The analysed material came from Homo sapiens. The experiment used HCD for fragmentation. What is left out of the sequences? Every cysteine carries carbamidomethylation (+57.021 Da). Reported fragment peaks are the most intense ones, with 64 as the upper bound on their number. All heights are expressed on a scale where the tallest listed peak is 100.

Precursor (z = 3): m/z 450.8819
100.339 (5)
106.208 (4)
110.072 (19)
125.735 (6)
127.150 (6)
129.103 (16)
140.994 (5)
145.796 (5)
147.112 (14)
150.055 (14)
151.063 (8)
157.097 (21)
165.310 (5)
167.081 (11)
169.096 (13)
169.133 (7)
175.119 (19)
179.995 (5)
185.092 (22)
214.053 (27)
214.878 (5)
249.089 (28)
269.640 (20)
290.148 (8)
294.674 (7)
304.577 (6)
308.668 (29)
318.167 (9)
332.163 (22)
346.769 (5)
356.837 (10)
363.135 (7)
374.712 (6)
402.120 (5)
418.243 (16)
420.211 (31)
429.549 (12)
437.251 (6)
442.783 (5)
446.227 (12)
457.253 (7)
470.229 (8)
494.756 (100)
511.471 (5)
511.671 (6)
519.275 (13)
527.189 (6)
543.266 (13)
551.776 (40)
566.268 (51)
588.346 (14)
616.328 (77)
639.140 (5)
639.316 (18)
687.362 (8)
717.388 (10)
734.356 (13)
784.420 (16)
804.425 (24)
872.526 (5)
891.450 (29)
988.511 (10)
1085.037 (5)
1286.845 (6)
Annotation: 175.119 (y1) | 290.148 (y2) | 418.243 (y3) | 588.346 (y5) | 294.674 (y5²⁺) | 717.388 (y6) | 804.425 (y7) | 891.450 (y8) | 446.227 (y8²⁺) | 988.511 (y9) | 494.756 (y9²⁺) | 551.776 (y10²⁺) | 249.089 (b2) | 363.135 (b3) | 543.266 (y10-NH3²⁺) | 185.092 (b2-CH4SO) | 429.549 (parent-CH4SO³⁺)
Possible peptides:
#1 TM[+15.9949]NPSSEGLKDR | confident
Error: -0.5 ppm | Share of listed intensity explained: 38% | Bond coverage: 9 of 11 | Protein: Cytoplasmic dynein 1 heavy chain 1 (DYNC1H1, Q14204) | Residues: 3067-3078 | Residues whose order the peaks leave open: T1-M2, G8-L9